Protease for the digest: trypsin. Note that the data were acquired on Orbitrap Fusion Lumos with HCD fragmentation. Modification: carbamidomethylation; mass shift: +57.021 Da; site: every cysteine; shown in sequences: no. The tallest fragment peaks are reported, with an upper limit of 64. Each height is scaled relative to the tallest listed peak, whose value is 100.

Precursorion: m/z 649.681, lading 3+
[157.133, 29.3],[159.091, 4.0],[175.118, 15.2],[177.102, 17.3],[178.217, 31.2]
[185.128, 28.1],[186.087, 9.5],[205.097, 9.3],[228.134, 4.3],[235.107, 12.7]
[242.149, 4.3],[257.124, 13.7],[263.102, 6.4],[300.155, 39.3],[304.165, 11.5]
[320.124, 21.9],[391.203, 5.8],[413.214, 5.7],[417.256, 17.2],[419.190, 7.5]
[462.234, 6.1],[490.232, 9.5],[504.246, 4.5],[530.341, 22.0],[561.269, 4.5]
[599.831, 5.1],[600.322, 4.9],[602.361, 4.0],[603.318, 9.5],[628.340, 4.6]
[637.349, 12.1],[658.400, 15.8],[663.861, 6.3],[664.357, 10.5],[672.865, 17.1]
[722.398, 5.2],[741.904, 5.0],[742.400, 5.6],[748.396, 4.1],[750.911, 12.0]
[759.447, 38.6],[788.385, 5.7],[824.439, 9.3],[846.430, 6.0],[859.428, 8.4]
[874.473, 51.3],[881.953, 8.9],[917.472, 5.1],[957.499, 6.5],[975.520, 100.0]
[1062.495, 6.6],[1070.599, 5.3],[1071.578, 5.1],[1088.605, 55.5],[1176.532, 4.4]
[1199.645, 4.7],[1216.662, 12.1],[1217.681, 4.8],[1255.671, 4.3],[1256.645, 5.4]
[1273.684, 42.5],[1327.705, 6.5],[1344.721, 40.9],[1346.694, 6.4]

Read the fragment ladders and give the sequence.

A neutral mass of 1946.021 Da follows from the precursor at m/z 649.681 with charge 3+.

In the y series, reading runs from the C-terminus and begins at water plus a proton (19.018):
y1 175.118: +156.100 = R
y ion 417.256: +242.138 = a gap (could be E + L/I, or K + N, in either order)
y ion 530.341: +113.085 = L/I
y ion 658.400: +128.059 = Q
y ion 759.447: +101.047 = T
y ion 874.473: +115.026 = D
y ion 975.520: +101.047 = T
y ion 1088.605: +113.085 = L/I
y ion 1216.662: +128.057 = Q
y ion 1273.684: +57.022 = G
y ion 1344.721: +71.037 = A
Spacing between the final y ion and MH+: 602.31 = a gap that this step does not resolve

b ladder (N-terminus first), start = proton (1.007):
b2 185.128: +184.121 = a gap (could be A + L/I, in either order)
b3 300.155: +115.027 = D
b5 504.246: +204.091 = a gap (could be F + G, in either order)
b6 603.318: +99.072 = V
b ion 859.428: +256.110 = tentatively Q + Q

Together the steps give <gap 184.121>D<gap 204.091>VAGQLTDTQL<gap 242.138>R, with each open stretch written as its mass. L stands for leucine or isoleucine, which have the same mass.

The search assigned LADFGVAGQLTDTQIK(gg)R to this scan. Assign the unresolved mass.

Gap 184.121 -> LA (184.121)
Gap 204.091 -> FG (204.090)
Gap 242.138 -> K(gg) (242.138)
The whole peptide comes to 1946.022 Da, against 1946.021 measured.

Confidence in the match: 0.99
Ion assignments: 175.118 is y1 | 417.256 is y2 | 530.341 is y3 | 658.400 is y4 | 759.447 is y5 | 874.473 is y6 | 975.520 is y7 | 1088.605 is y8 | 1216.662 is y9 | 1273.684 is y10 | 637.349 is y10²⁺ | 1344.721 is y11 | 672.865 is y11²⁺ | 722.398 is y12²⁺ | 750.911 is y13²⁺ | 824.439 is y14²⁺ | 881.953 is y15²⁺ | 917.472 is y16²⁺ | 185.128 is b2 | 300.155 is b3 | 504.246 is b5 | 603.318 is b6 | 859.428 is b9 | 957.499 is y7-H2O | 1070.599 is y8-H2O | 1071.578 is y8-NH3 | 1199.645 is y9-NH3 | 599.831 is y9-H2O²⁺ | 600.322 is y9-NH3²⁺ | 1255.671 is y10-H2O | 1256.645 is y10-NH3 | 628.340 is y10-H2O²⁺ | 1327.705 is y11-NH3 | 663.861 is y11-H2O²⁺ | 664.357 is y11-NH3²⁺ | 741.904 is y13-H2O²⁺ | 742.400 is y13-NH3²⁺ | 157.133 is a2 | 177.102 is FG-CO internal | 186.087 is GQ internal | 205.097 is FG internal | 228.134 is GVA internal | 235.107 is DF-CO internal | 242.149 is QL internal | 257.124 is AGQ internal | 263.102 is DF internal | 304.165 is FGV internal | 320.124 is DFG internal | 419.190 is DFGV internal